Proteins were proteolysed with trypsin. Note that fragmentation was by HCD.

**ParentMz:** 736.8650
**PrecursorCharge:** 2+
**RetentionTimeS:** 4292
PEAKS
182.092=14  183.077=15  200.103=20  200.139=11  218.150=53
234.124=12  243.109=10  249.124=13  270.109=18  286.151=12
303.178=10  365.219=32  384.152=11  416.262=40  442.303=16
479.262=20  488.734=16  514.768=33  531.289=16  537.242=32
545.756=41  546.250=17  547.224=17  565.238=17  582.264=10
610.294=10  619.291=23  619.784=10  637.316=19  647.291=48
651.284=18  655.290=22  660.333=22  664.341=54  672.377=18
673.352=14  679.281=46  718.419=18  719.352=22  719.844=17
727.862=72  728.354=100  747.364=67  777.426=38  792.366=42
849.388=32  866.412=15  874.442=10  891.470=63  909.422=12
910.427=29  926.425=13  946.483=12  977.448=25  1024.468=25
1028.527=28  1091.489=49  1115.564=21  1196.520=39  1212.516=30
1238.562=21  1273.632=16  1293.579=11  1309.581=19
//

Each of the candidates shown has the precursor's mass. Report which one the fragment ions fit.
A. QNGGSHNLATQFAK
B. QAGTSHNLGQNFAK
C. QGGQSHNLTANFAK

It is B, QAGTSHNLGQNFAK.

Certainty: very high, 99%
Peak identities:
| m/z | ion |
|---|---|
| 728.354 | parent-NH3++ |
| 727.862 | parent-H2O++ |
| 891.470 | y8+ |
| 664.341 | y6+ |
| 218.150 | y2+ |
| 1091.489 | b11-NH3+ |
| 679.281 | b7-NH3+ |
| 792.366 | b8-NH3+ |
| 545.756 | b11-H2O++ |
| 777.426 | y7+ |
| 514.768 | y9++ |
| 849.388 | b9-NH3+ |
| 365.219 | y3+ |
| 1028.527 | y9+ |
| 977.448 | b10-NH3+ |
| 619.291 | b12-H2O++ |
| 1115.564 | y10+ |
| 1238.562 | b12-NH3+ |
| 200.103 | b2+ |
| 479.262 | y4+ |
| 637.316 | y12++ |
| 565.238 | b6-NH3+ |
| 546.250 | b11-NH3++ |
| 488.734 | b10-H2O++ |
| 1273.632 | y12+ |
| 866.412 | b9+ |
| 183.077 | b2-NH3+ |
| 182.092 | b2-H2O+ |
| 200.139 | y2-H2O+ |
| 243.109 | internal QN |
| 874.442 | y8-NH3+ |
| 619.784 | b12-NH3++ |
| 582.264 | b6+ |